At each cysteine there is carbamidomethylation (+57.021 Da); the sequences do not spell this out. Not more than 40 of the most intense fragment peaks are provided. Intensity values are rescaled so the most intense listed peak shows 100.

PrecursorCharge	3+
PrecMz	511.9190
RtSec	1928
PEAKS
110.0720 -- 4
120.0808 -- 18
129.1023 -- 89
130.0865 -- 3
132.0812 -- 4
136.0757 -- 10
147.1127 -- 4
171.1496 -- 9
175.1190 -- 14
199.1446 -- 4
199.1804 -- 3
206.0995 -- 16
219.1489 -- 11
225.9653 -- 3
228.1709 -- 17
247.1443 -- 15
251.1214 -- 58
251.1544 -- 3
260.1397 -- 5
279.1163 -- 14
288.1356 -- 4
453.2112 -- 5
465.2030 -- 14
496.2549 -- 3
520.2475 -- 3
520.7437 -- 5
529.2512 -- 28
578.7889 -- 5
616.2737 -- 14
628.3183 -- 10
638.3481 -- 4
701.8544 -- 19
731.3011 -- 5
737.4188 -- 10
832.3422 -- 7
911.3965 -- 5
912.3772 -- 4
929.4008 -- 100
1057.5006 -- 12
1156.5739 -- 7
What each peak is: y1 +R 175.1190; y3 +YD 453.2112; y4 +Y 616.2737; y5 +D 731.3011; y6 +T 832.3422; y7 +P 929.4008; y7++ 465.2030; y8 +K 1057.5006; y8++ 529.2512; y9 +V 1156.5739; y9++ 578.7889; y10++ +V 628.3183; y11++ +F 701.8544; b2 +MF 279.1163; y7-H2O 911.3965; y7-NH3 912.3772; y8-H2O++ 520.2475; y8-NH3++ 520.7437; a2 251.1214; int VV-CO 171.1496; int VV 199.1446; int FV-CO 219.1489; int VK 228.1709; int FV 247.1443; immonium F 120.0808; immonium Y 136.0757
Proposed sequence: MFVVKPTDYYDR - 99%
Monoisotopic mass: 1532.7334 Da | Precursor mass error: +1.2 ppm | Share of listed intensity explained: 73% | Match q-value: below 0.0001 | Neutral mass: 1532.735 Da | Stretches of unproven order: Y10-D11

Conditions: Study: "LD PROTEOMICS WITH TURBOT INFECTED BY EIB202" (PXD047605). Species: Scophthalmus maximus. Conditions of this sample: material: liver lipid droplets; time: 48 hours post-injection; treatment: PBS injection (control). The protease here was trypsin. Peptides were fragmented with HCD and the spectra were recorded on Q Exactive HF.